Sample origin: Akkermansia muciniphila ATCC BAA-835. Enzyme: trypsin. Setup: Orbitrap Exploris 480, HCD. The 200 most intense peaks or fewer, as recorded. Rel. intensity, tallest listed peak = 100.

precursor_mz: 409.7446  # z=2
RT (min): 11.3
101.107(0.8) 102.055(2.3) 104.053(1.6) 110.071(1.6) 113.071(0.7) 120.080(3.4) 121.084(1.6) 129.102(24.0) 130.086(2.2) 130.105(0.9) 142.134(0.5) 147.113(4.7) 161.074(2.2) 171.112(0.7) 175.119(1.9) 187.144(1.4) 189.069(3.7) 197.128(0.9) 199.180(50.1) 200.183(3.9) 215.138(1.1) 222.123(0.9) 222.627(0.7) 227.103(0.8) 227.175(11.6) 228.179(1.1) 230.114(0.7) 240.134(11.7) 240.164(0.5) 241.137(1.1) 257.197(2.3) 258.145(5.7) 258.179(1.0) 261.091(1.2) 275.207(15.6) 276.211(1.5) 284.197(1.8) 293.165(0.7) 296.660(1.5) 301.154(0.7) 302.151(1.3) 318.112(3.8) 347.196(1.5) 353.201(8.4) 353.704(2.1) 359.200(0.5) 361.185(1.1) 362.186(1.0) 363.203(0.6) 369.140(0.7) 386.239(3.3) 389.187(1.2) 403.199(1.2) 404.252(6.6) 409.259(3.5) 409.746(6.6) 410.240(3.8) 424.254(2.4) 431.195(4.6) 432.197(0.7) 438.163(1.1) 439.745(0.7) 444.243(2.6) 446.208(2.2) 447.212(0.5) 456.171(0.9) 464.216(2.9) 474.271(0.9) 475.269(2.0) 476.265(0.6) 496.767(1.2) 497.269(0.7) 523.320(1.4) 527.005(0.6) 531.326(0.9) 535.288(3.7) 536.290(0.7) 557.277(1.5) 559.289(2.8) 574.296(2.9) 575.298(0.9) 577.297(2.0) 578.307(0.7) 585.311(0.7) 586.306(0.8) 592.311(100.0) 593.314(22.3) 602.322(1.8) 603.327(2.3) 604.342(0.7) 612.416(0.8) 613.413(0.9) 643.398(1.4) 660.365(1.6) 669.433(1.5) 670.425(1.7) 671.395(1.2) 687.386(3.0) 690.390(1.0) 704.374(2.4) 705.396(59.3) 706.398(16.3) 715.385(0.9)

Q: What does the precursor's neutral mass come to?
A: A neutral mass of 817.475 Da follows from (m/z − 1.00728) × 2.

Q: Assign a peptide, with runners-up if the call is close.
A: ILGMEKK
Match probability: 99%

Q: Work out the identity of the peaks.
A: [(101.107, "imm. K"), (102.055, "imm. E"), (104.053, "imm. M"), (129.102, "y1-H2O"), (130.086, "y1-NH3"), (130.105, "y1-H2O isotope"), (147.113, "y1"), (161.074, "int GM-CO"), (171.112, "int LG"), (189.069, "int GM"), (199.180, "a2"), (200.183, "a2 isotope"), (227.175, "b2"), (228.179, "b2 isotope"), (240.134, "int EK-H2O"), (241.137, "int EK-H2O isotope"), (257.197, "y2-H2O"), (258.145, "int EK"), (258.179, "y2-NH3"), (261.091, "int ME"), (275.207, "y2"), (276.211, "y2 isotope"), (284.197, "b3"), (296.660, "y5++"), (302.151, "int LGM"), (318.112, "int GME"), (353.201, "y6++"), (353.704, "y6++ isotope"), (386.239, "y3-H2O"), (389.187, "int MEK"), (404.252, "y3"), (409.746, "precursor++"), (431.195, "int LGME"), (432.197, "int LGME isotope"), (446.208, "int GMEK"), (447.212, "int GMEK isotope"), (535.288, "y4"), (536.290, "y4 isotope"), (574.296, "y5-H2O"), (575.298, "y5-H2O isotope"), (592.311, "y5"), (593.314, "y5 isotope"), (687.386, "y6-H2O"), (705.396, "y6"), (706.398, "y6 isotope")]

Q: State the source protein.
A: GDP-mannose 4,6-dehydratase (gmd, B2URI9), residues 123 to 129.